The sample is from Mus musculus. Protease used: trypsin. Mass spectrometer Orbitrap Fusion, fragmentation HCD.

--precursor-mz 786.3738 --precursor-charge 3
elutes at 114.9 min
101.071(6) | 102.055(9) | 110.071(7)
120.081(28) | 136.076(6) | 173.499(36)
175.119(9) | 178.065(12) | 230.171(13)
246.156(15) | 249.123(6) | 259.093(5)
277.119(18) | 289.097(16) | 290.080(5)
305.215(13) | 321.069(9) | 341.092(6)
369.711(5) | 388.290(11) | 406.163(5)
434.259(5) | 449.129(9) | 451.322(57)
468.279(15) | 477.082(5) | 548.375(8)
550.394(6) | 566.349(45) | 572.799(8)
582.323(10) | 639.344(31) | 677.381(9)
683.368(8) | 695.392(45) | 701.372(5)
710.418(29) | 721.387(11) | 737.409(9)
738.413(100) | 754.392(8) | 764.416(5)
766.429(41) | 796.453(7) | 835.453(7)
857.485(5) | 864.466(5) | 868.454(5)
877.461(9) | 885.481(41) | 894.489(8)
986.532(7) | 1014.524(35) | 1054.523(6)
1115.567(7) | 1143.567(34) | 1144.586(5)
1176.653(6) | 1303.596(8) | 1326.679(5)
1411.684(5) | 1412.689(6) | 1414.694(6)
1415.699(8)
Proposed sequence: (tmtpro)-YNGVFQ(deam)EC(cam)C(cam)QAEDK(tmtpro) [very high, 99%]
PTMs: a TMTpro tag on the N-terminus, deamidation on Q6, carbamidomethylation on C8, carbamidomethylation on C9 and a TMTpro tag on K14; Formula: C88[13C]14H155N21[15N]4O34S2; Cleavages seen: 13 of 13; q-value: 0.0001; Taxon: Bos taurus; Order not shown by the fragments: none
Peak labels: {"imm. Q": 101.071, "imm. E": 102.055, "imm. F": 120.081, "imm. Y": 136.076, "internal-FQ(deam)-28": 249.123, "internal-Q(deam)E": 259.093, "internal-FQ(deam)": 277.119, "internal-C(cam)Q": 289.097, "internal-EC(cam)": 290.080, "whole tag": 305.215, "internal-C(cam)C(cam)": 321.069, "internal-FQ(deam)E": 406.163, "internal-C(cam)C(cam)Q": 449.129, "y1": 451.322, "b1": 468.279, "y2": 566.349, "b2": 582.323, "b3": 639.344, "y3-18": 677.381, "y3": 695.392, "a4": 710.418, "b4-17": 721.387, "b4": 738.413, "y4": 766.429, "a5": 857.485, "b5-17": 868.454, "y5-17": 877.461, "b5": 885.481, "y5": 894.489, "a6": 986.532, "b6": 1014.524, "y6": 1054.523, "a7": 1115.567, "b7": 1143.567, "b8": 1303.596}